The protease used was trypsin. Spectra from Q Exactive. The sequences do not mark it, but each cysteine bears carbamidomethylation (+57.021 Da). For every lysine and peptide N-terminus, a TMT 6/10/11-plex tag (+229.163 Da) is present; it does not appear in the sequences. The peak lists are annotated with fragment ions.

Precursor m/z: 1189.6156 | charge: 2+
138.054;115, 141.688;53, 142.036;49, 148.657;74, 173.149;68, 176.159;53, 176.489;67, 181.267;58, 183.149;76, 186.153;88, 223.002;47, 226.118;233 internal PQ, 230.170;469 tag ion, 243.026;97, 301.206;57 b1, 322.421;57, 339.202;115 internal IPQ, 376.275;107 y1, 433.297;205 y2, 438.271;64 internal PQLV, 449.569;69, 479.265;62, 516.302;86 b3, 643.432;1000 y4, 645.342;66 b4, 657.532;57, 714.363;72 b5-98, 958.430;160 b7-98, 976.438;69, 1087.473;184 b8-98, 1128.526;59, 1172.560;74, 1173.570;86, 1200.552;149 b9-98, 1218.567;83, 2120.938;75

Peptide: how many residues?
Number of residues: 17.

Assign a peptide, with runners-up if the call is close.
ATNES[Phospho]EDEIPQLVPIGK
Assignment confidence: secure